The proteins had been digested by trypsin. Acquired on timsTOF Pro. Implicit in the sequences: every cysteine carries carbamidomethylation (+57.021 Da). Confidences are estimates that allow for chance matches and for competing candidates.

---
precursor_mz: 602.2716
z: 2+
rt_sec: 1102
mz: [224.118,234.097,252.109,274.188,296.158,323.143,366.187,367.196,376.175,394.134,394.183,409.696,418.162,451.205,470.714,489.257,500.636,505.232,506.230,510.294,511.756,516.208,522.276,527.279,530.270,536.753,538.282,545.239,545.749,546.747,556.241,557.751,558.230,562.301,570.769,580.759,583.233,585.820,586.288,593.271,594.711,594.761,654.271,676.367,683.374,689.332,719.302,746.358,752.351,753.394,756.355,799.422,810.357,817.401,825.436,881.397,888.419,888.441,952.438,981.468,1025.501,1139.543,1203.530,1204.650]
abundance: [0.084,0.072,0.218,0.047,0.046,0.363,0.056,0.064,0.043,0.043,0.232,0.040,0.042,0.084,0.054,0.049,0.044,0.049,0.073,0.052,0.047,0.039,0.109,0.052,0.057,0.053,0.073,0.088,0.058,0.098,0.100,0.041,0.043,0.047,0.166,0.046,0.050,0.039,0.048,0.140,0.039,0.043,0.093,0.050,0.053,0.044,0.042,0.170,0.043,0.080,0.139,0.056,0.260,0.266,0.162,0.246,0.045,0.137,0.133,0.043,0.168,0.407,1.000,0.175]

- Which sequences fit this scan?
  GGHAAGVAM[+15.9949]M[+15.9949]NR [firm, 99%]

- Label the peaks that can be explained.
  1203.530 [precursor], 323.143 [b4], 817.401 [y8-CH4SO], 810.357 [y7], 881.397 [y8], 394.183 [b5], 252.109 [b3], 746.358 [y7-CH4SO], 1025.501 [y10-CH4SO], 593.271 [precursor-H2O 2+], 888.441 [y9-CH4SO], 952.438 [y9], 654.271 [y5], 451.205 [b6], 234.097 [b3-H2O], 366.187 [a5], 583.233 [y4], 376.175 [b5-H2O]

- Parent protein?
  L-methionine gamma-lyase (CCNA_03271, A0A0H3CCV9), residues 318 to 329.